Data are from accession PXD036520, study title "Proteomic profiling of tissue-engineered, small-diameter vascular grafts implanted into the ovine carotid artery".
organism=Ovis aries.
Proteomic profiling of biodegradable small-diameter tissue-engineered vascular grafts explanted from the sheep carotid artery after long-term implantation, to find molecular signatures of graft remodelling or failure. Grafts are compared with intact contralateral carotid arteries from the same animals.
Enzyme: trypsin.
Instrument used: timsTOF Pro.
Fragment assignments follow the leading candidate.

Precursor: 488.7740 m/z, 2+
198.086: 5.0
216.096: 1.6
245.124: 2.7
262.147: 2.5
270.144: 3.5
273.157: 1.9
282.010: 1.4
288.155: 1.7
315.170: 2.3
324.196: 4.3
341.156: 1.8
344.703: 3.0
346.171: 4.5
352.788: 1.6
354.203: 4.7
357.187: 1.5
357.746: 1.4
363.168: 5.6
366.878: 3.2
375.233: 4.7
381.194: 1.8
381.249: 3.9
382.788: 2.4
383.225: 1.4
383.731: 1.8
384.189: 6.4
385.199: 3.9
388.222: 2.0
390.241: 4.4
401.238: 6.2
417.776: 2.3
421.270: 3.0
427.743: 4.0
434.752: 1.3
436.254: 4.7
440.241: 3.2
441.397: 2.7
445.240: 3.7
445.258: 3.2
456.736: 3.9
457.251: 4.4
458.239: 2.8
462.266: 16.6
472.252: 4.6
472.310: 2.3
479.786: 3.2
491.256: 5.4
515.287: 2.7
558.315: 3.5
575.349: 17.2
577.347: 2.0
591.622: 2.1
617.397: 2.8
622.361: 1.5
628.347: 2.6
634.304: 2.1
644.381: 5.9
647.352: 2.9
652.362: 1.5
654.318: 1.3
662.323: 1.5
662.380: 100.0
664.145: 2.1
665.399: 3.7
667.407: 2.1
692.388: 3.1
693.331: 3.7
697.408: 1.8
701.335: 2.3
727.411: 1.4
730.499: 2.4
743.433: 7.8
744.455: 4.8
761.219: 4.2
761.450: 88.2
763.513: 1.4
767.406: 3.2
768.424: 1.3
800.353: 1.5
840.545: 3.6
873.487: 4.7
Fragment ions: y6 at 662.380; y7 at 761.450; y5 at 575.349; y4 at 462.266; y7-18 at 743.433; b4-18 at 384.189; int SLSL at 401.238; y6-18 at 644.381; b2-18 at 198.086; y3 at 375.233; b8^2 at 436.254; b8-17^2 at 427.743; y4-17 at 445.240; y5-17 at 558.315; int SLS-18 at 270.144; y8^2 at 445.258; y2-17 at 245.124; b5 at 515.287; y2 at 262.147; b3 at 315.170; int SLS at 288.155; b2 at 216.096
First choice: SQVSLSLRS [0.99]
Modified residues: none | Chemical formula: C40H73N13O15 | Calculated monoisotopic mass: 975.5349 Da | Precursor mass error: -1.5 ppm | Share of listed intensity explained: 64% | Cleavages seen: 8 of 8 | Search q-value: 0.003 | From protein: VH region (VH, A2P2H1) | Location: 95-103 | Peptide ends: one end was not made by the enzyme | Order not shown by the fragments: none